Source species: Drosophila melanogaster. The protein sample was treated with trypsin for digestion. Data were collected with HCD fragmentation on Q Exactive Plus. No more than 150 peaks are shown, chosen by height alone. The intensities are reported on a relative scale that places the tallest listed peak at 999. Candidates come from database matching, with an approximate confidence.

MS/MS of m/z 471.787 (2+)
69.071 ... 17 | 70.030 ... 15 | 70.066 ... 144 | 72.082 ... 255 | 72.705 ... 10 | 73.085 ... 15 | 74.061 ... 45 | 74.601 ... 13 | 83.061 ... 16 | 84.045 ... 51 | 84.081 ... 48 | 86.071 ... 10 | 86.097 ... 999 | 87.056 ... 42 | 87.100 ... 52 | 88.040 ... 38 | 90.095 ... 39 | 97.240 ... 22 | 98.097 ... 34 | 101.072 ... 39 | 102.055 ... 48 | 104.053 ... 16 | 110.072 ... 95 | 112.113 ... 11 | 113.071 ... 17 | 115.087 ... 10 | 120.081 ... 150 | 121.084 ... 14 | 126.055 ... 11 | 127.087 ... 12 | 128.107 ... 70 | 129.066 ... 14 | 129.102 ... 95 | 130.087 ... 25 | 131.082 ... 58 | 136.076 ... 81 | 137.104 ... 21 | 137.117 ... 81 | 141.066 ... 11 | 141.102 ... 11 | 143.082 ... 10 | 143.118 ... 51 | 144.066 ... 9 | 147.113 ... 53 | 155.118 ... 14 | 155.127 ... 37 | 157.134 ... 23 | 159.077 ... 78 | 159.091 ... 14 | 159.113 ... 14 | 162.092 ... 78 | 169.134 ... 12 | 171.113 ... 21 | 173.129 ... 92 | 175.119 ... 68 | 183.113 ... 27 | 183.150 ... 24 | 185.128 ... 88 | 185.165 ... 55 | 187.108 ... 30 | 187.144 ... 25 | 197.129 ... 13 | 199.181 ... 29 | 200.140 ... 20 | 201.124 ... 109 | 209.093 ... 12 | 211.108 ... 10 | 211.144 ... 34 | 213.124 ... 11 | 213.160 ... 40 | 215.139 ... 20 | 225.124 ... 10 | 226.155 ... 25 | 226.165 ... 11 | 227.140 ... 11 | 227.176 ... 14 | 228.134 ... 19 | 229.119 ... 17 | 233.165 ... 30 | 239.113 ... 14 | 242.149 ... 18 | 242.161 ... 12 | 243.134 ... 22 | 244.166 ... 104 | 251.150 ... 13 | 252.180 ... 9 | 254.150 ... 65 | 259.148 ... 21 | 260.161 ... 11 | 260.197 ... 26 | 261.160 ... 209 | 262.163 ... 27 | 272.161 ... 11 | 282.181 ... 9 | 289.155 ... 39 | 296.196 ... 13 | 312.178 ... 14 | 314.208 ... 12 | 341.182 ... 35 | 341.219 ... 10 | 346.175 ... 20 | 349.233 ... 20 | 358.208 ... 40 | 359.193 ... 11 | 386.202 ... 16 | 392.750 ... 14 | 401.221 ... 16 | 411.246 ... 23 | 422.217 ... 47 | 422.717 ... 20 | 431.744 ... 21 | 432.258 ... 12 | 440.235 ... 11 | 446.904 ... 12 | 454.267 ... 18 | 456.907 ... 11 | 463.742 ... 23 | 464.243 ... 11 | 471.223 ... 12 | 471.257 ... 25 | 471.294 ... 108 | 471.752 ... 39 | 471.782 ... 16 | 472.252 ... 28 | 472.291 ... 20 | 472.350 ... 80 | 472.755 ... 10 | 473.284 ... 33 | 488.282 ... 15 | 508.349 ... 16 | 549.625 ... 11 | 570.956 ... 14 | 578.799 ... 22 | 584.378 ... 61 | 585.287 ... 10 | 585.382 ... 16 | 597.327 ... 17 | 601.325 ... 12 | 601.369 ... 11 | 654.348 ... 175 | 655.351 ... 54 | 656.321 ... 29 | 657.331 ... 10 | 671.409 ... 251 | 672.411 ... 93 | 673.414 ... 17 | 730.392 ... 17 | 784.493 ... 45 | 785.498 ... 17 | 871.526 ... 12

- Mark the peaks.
  86.097  imm(L/I)
671.409  y6
70.066  imm(P)
244.166  y2
129.102  y1-H2O
672.411  y6 isotope
159.077  b2
254.150  b3-H2O
584.378  y5
131.082  a2
147.113  y1
87.100  imm(L/I) isotope
84.081  imm(K-NH3)
784.493  y7
87.056  imm(N)
358.208  y3
341.182  b4-H2O
226.155  y2-H2O
130.087  y1-NH3
454.267  b5-H2O
785.498  y7 isotope
673.414  y6 2nd isotope
585.382  y5 isotope
471.782  p 2+
392.750  y7 2+
296.196  internal ISL-H2O
871.526  y8
314.208  internal ISL
359.193  b4
272.161  b3
141.066  b2-H2O
227.140  y2-NH3
341.219  internal LLN

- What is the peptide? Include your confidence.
    ASISLLNPK: 0.99

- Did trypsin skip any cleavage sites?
  None.